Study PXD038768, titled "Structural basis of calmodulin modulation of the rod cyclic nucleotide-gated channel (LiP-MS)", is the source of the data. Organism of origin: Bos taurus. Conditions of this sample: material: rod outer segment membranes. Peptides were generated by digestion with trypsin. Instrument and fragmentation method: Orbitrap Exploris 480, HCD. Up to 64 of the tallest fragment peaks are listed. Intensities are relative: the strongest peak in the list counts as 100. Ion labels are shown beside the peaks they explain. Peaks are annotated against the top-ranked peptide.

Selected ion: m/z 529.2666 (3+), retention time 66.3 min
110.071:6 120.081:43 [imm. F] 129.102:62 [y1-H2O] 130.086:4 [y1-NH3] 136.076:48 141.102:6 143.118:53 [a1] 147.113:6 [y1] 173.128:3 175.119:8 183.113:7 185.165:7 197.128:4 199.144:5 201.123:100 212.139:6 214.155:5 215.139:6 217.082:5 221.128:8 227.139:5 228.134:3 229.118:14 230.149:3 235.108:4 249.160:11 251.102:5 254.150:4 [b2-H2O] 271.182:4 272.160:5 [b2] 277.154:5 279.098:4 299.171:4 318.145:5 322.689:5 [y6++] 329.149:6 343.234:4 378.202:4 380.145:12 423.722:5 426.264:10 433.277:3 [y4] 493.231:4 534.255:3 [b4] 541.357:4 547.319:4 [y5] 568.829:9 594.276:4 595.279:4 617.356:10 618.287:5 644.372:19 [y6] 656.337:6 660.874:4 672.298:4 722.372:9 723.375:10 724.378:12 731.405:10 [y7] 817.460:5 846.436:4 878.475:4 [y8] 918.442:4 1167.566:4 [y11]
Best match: [Carbamidomethyl]-LTFDSSFSPNTGKK
Match confidence: 0.70
Precursor neutral mass: 1584.778 Da